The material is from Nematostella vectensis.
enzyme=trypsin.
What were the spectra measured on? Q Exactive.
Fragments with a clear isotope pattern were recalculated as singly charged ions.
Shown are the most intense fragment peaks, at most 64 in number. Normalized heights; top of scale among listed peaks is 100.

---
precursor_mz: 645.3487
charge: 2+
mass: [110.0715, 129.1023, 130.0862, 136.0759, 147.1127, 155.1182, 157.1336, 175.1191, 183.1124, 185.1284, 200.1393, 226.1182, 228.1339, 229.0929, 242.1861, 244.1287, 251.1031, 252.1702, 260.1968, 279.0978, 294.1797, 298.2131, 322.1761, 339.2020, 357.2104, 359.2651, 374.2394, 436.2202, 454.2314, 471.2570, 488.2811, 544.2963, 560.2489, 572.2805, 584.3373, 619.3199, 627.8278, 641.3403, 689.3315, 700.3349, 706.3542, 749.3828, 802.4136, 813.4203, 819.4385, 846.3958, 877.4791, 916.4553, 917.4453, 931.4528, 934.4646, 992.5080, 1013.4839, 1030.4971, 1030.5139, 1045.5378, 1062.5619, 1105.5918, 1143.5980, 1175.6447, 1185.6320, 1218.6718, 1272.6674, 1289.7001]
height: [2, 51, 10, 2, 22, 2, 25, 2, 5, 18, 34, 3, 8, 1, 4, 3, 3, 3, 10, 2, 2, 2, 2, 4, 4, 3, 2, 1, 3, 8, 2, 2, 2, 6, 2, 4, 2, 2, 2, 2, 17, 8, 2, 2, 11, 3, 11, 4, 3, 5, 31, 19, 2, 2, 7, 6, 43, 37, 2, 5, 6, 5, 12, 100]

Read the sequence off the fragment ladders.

The uncharged mass of the precursor at m/z 645.3487 (2+) is 1288.683 Da.

Stepping through the y ions from the C-terminus, beginning from water plus a proton (19.018):
y1 147.1127: +128.0949 = K
y2 260.1968: +113.0841 = L/I
y3 374.2394: +114.0426 = N
y4 488.2811: +114.0417 = N
y5 619.3199: +131.0388 = M
y6 706.3542: +87.0343 = S
y7 819.4385: +113.0843 = L/I
y8 934.4646: +115.0261 = D
y9 1062.5619: +128.0973 = K
y10 1175.6447: +113.0828 = L/I
Difference between MH+ and the last y ion: 114.05 = N

b series read N-terminus first; origin at a proton (1.007):
b2 228.1339: +227.1266 = a gap (could be A + R, or L/I + N, or Q + V, in either order)
b4 471.2570: +243.1231 = a gap (could be D + K, or R + S, in either order)
b5 584.3373: +113.0803 = L/I
b7 802.4136: +218.0763 = a gap (could be A + M(+15.99), or M + S, in either order)
b8 916.4553: +114.0417 = N
b9 1030.4971: +114.0418 = N
What is left from the last b ion to MH+ less water: 241.18 = a gap (could be K + L/I, in either order)

Peptide match NLKDISMNNIK; calc. mass 1288.681 Da. These steps cannot tell L from I.

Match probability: 99%
Peak assignments:
129.1023 → y1-H2O+
130.0862 → y1-NH3+
147.1127 → y1+
200.1393 → a2+
228.1339 → b2+
242.1861 → y2-H2O+
260.1968 → y2+
339.2020 → b3-NH3+
357.2104 → y3-NH3+
374.2394 → y3+
454.2314 → b4-NH3+
471.2570 → b4+
488.2811 → y4+
584.3373 → b5+
619.3199 → y5+
689.3315 → y6-NH3+
706.3542 → y6+
802.4136 → b7+
819.4385 → y7+
916.4553 → b8+
917.4453 → y8-NH3+
934.4646 → y8+
1030.4971 → b9+
1045.5378 → y9-NH3+
1062.5619 → y9+
1175.6447 → y10+